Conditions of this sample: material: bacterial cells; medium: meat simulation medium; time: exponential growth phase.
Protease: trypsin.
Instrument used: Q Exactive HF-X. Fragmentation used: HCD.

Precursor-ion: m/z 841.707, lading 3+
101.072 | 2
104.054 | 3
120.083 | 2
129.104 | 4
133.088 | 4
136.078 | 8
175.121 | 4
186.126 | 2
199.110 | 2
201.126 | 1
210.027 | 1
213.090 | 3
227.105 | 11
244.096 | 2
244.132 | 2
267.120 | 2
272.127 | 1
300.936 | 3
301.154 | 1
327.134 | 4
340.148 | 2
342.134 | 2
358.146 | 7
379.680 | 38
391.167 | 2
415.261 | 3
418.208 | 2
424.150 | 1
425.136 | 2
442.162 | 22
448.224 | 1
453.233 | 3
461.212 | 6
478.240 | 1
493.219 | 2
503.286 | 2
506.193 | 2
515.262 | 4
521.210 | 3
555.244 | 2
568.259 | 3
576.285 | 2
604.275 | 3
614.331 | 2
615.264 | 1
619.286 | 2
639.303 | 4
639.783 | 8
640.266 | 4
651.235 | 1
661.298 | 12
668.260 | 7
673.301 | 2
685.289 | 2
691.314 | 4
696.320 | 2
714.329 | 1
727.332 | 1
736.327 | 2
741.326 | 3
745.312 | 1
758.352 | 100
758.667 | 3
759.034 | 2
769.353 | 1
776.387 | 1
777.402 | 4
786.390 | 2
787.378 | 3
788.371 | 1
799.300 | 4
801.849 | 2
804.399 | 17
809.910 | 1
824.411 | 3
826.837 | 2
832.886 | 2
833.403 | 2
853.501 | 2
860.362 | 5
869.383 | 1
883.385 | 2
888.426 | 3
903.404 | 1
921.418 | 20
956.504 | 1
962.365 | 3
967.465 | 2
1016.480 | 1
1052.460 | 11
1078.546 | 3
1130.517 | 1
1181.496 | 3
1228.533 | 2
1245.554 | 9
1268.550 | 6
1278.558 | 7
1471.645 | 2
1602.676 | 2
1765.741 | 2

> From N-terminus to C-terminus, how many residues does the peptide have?
The peptide has 22 residues.

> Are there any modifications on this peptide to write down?
No modifications to list.

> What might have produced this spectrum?
GKDFQDLPDNDPEMYPGGENER
ID confidence: 99%

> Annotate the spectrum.
y1 = 175.121, y3 = 418.208, y5 = 604.275, y6 = 661.298, y7 = 758.352, y7++ = 379.680, y8 = 921.418, y8++ = 461.212, y9 = 1052.460, y10 = 1181.496, y11 = 1278.558, y11++ = 639.783, y15++ = 860.362, b2 = 186.126, b3 = 301.154, b4 = 448.224, b5 = 576.285, b6 = 691.314, b7 = 804.399, b9 = 1016.480, b10 = 1130.517, b11 = 1245.554, b13 = 1471.645, b13++ = 736.327, b14++ = 801.849, b15++ = 883.385, y7-NH3 = 741.326, y8-H2O = 903.404, y13-H2O++ = 745.312, b6-H2O = 673.301, b7-H2O = 786.390, b7-NH3 = 787.378, b11-NH3 = 1228.533, internal PE-CO = 199.110, internal PD = 213.090, internal PE = 227.105, internal QD = 244.096, internal KD = 244.132, internal PDN = 327.134, internal DPE = 342.134, internal PEM = 358.146, internal DFQ = 391.167, internal PDND = 442.162, internal DFQD = 506.193, internal PEMY = 521.210, internal PDNDPE = 668.260, immonium Q = 101.072, immonium M = 104.054, immonium F = 120.083, immonium Y = 136.078